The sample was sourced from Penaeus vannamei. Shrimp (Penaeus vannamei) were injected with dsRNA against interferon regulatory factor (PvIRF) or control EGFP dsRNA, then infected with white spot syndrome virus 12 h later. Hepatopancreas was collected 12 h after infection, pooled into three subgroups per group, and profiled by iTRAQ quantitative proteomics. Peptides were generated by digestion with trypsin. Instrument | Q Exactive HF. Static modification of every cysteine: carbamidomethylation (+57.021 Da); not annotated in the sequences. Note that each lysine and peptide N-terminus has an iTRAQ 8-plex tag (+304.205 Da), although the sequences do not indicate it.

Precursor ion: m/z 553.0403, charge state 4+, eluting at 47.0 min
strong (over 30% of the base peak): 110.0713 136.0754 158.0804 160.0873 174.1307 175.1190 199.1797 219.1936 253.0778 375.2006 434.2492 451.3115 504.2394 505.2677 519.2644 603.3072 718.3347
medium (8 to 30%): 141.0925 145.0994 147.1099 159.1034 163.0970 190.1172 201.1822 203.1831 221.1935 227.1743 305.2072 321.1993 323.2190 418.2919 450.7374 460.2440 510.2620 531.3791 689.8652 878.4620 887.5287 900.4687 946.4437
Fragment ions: {"110.0713": "immonium H", "175.1190": "y1", "375.2006": "y3", "434.2492": "b1", "450.7374": "b5^2", "460.2440": "b9^3", "504.2394": "y4", "510.2620": "b6-H2O^2", "519.2644": "b6^2", "603.3072": "y5", "689.8652": "b9^2", "718.3347": "y6", "900.4687": "b5", "946.4437": "y8"}
Assignment: EHTLDHLLDLDVEAER
Est. probability: 99%
Other possibilities: none in contention
Chemical formula: C88[13C]7H153N26[15N]O33 | Calculated mass: 2208.1329 Da | Precursor mass error: -0.4 ppm | Bond coverage: 10 of 15 | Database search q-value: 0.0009 | Species: Penaeus vannamei | Precursor neutral mass: 2208.132 Da